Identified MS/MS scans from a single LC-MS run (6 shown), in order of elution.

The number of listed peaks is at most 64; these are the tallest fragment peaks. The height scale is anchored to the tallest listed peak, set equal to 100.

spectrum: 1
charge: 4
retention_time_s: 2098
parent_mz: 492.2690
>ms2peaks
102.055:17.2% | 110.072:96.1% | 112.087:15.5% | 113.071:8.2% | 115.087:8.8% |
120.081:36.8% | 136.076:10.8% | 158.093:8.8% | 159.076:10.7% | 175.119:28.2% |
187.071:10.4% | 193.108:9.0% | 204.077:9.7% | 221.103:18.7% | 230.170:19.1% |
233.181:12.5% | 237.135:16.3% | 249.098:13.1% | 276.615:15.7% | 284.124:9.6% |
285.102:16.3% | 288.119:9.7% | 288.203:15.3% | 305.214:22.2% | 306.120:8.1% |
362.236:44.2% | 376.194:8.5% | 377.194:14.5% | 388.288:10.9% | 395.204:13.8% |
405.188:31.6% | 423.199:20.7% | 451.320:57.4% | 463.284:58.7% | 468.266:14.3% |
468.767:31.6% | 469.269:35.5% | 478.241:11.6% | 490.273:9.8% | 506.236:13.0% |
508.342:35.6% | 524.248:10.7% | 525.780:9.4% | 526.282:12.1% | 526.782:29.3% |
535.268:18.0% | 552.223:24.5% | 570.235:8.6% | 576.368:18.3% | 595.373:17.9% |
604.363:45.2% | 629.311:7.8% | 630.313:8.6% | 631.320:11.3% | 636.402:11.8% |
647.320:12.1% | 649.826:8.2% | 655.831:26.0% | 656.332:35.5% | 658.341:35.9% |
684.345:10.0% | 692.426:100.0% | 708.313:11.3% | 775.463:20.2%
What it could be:
  (tmtpro)-GEITGEVHM(ox)PSGK(tmtpro), 99%
Theoretical neutral mass: 1965.0487 Da
Precursor neutral mass: 1965.047 Da
Fragment matches: 102.055 is immonium E; 110.072 is immonium H; 288.119 is internal-TGE; 305.214 is whole tag; 362.236 is b1; 423.199 is internal-GEVH; 451.320 is y1; 463.284 is a2; 508.342 is y2; 576.368 is a3; 595.373 is y3; 604.363 is b3; 692.426 is y4; 775.463 is y5-64

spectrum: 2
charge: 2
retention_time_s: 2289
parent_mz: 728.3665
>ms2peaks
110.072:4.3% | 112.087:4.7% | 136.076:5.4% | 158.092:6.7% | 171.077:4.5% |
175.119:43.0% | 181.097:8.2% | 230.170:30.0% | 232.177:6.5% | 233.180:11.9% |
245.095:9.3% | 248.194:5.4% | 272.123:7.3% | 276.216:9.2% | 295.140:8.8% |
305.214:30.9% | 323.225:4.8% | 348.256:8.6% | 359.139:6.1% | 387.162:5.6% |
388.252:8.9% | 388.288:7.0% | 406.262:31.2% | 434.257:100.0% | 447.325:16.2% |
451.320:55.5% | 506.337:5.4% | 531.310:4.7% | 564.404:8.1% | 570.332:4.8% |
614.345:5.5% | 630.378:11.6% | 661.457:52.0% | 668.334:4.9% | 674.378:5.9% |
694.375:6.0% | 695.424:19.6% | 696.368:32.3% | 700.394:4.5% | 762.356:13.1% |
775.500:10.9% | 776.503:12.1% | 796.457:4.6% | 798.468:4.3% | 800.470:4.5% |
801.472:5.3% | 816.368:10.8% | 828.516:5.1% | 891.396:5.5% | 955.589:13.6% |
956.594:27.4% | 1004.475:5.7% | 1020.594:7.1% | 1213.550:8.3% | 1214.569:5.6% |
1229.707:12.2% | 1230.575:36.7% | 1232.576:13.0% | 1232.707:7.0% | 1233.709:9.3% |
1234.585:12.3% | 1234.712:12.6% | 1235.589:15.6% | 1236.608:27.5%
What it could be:
  (tmtpro)-M(ox)IEVVC(cam)NDR, 90%
Theoretical neutral mass: 1454.7182 Da
Precursor neutral mass: 1454.718 Da
Fragment matches: 112.087 is immonium R-17; 158.092 is y1-17; 175.119 is y1; 305.214 is whole tag; 387.162 is y3-17; 630.378 is b3-64; 694.375 is b3; 696.368 is prec-64(2+); 762.356 is y6; 828.516 is b5-64; 891.396 is y7; 1004.475 is y8

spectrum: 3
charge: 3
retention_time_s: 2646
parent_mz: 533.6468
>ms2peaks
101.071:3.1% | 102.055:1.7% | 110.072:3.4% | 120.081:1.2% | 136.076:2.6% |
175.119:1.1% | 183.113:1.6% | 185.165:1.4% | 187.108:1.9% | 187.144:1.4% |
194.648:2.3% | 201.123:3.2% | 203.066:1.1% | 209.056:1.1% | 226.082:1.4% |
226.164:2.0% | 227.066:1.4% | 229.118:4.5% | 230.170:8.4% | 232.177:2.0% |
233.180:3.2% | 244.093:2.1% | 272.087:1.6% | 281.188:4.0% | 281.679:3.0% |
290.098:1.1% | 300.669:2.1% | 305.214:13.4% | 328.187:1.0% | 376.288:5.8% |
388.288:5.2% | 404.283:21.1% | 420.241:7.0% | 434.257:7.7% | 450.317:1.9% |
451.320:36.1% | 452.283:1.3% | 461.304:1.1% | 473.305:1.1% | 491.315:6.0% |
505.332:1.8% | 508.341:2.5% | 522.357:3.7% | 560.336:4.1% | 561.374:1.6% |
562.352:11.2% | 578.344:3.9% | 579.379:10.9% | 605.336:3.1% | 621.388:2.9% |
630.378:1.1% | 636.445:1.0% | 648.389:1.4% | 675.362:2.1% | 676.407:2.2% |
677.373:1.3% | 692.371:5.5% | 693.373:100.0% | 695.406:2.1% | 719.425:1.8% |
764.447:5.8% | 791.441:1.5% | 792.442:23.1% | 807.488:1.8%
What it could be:
  (tmtpro)-VSSDVIDQK(tmtpro), 99%
Theoretical neutral mass: 1597.9172 Da
Precursor neutral mass: 1597.919 Da
Fragment matches: 101.071 is immonium Q; 201.123 is internal-ID-28; 203.066 is internal-SD; 226.164 is y1(2+); 229.118 is internal-ID; 244.093 is internal-DQ; 272.087 is internal-SSD-18; 281.679 is y2-17(2+); 290.098 is internal-SSD; 305.214 is whole tag; 328.187 is internal-DVI; 376.288 is a1; 404.283 is b1; 451.320 is y1; 473.305 is b2-18; 491.315 is b2; 560.336 is b3-18; 562.352 is y2-17; 578.344 is b3; 579.379 is y2; 675.362 is b4-18; 677.373 is y3-17; 693.373 is b4; 764.447 is a5; 792.442 is b5; 807.488 is y4

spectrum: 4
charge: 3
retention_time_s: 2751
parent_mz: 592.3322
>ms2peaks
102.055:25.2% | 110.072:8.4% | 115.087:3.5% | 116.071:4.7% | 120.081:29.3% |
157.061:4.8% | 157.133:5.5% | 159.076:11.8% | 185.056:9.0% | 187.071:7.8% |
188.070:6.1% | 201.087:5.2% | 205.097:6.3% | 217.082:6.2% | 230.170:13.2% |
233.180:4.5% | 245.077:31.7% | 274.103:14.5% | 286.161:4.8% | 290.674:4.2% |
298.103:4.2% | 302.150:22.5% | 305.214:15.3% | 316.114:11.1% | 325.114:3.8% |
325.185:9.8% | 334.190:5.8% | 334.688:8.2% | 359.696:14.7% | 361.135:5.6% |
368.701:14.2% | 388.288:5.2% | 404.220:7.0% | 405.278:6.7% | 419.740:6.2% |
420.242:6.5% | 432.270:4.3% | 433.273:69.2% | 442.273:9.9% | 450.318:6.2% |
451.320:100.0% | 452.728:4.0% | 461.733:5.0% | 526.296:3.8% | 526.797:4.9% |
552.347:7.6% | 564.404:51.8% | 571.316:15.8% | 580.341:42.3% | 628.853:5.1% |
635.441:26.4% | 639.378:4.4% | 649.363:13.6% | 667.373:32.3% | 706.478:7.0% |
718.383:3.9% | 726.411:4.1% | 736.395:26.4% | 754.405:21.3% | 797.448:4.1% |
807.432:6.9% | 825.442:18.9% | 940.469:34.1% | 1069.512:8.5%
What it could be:
  (tmtpro)-QFSSADEAALK(tmtpro), 99%
Theoretical neutral mass: 1773.9758 Da
Precursor neutral mass: 1773.975 Da
Fragment matches: 102.055 is immonium E; 120.081 is immonium F; 159.076 is internal-SA; 187.071 is internal-AD; 201.087 is internal-EA; 217.082 is internal-DE-28; 245.077 is internal-DE; 274.103 is internal-SAD; 298.103 is internal-ADE-18; 305.214 is whole tag; 316.114 is internal-ADE; 361.135 is internal-SSAD; 405.278 is a1; 433.273 is b1; 451.320 is y1; 552.347 is a2; 564.404 is y2; 580.341 is b2; 635.441 is y3; 639.378 is a3; 649.363 is b3-18; 667.373 is b3; 706.478 is y4; 726.411 is a4; 736.395 is b4-18; 754.405 is b4; 797.448 is a5; 807.432 is b5-18; 825.442 is b5; 940.469 is b6; 1069.512 is b7

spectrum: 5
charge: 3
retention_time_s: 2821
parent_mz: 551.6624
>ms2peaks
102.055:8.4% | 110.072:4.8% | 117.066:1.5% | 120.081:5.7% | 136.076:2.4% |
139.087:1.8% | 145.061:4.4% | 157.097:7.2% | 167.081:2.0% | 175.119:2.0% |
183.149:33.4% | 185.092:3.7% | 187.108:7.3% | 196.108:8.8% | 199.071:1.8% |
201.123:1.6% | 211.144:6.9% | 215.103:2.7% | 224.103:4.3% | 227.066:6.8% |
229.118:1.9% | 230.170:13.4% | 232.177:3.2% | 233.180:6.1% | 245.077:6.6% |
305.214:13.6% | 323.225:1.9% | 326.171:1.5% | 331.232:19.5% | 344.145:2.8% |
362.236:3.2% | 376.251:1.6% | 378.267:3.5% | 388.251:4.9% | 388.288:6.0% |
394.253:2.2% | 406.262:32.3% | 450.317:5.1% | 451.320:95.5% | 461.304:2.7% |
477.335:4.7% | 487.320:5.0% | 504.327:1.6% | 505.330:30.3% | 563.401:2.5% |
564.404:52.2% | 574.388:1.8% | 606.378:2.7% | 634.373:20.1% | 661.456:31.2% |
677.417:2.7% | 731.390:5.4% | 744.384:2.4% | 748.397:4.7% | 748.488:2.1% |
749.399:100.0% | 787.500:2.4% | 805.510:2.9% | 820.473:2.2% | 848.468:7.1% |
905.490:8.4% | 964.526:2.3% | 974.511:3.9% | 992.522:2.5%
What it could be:
  (tmtpro)-TVEDVGSPLK(tmtpro), 99%
Theoretical neutral mass: 1651.9642 Da
Precursor neutral mass: 1651.965 Da
Fragment matches: 102.055 is immonium E; 117.066 is internal-GS-28; 145.061 is internal-GS; 157.097 is internal-VG; 167.081 is internal-SP-18; 183.149 is internal-PL-28; 185.092 is internal-SP; 187.108 is internal-DV-28; 201.123 is internal-VE-28; 211.144 is internal-PL; 215.103 is internal-DV; 227.066 is internal-ED-18; 229.118 is internal-VE; 245.077 is internal-ED; 305.214 is whole tag; 331.232 is y3(2+); 344.145 is internal-VED; 378.267 is a1; 394.253 is y5-18(2+); 406.262 is b1; 451.320 is y1; 477.335 is a2; 487.320 is b2-18; 505.330 is b2; 564.404 is y2; 606.378 is a3; 634.373 is b3; 661.456 is y3; 731.390 is b4-18; 748.488 is y4; 749.399 is b4; 787.500 is y5-18; 805.510 is y5; 820.473 is a5; 848.468 is b5; 905.490 is b6; 964.526 is a7; 974.511 is b7-18; 992.522 is b7

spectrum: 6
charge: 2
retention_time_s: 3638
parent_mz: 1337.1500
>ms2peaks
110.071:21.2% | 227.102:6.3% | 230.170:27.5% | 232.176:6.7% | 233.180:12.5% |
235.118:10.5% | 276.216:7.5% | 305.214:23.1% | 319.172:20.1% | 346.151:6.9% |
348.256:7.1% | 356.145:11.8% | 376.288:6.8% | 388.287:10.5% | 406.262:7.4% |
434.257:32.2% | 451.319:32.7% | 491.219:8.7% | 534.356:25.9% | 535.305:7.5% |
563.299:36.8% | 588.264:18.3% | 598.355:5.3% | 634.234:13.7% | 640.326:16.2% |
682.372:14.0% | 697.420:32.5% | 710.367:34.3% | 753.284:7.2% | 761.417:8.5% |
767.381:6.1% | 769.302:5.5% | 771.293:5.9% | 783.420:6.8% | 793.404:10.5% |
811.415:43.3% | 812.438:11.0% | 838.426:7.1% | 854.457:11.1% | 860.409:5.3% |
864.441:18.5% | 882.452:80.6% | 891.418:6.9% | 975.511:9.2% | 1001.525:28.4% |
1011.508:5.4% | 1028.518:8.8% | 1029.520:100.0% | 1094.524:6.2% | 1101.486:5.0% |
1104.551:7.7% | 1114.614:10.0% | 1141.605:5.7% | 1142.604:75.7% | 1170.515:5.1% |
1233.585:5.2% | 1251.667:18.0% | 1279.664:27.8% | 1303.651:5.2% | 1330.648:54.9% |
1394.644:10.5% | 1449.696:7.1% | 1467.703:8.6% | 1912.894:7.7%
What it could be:
  (tmtpro)-EEFTAFLHPEEYDYM(ox)K(tmtpro), 99%
Theoretical neutral mass: 2672.2966 Da
Precursor neutral mass: 2672.285 Da
Fragment matches: 110.071 is immonium H; 227.102 is internal-PE; 235.118 is internal-HP; 305.214 is whole tag; 356.145 is internal-PEE; 406.262 is a1; 434.257 is b1; 451.319 is y1; 534.356 is y2-64; 535.305 is a2; 563.299 is b2; 598.355 is y2; 634.234 is internal-PEEYD; 682.372 is a3; 697.420 is y3-64; 710.367 is b3; 761.417 is y3; 783.420 is a4; 793.404 is b4-18; 811.415 is b4; 854.457 is a5; 864.441 is b5-18; 882.452 is b5; 975.511 is y5-64; 1001.525 is a6; 1011.508 is b6-18; 1029.520 is b6; 1104.551 is y6-64; 1114.614 is a7; 1142.604 is b7; 1251.667 is a8; 1279.664 is b8; 1330.648 is y8-64; 1394.644 is y8; 1467.703 is y9-64; 1912.894 is b13

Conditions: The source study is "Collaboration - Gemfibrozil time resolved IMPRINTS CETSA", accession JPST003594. Sample from Homo sapiens. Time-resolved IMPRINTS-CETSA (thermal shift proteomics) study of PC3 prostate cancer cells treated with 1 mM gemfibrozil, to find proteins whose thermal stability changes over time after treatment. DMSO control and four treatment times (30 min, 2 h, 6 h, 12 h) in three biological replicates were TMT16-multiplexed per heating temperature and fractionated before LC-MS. Experimental condition: strain: PC3; fraction: 8. Proteins were cut into peptides with trypsin. Instrument: Q Exactive, HCD.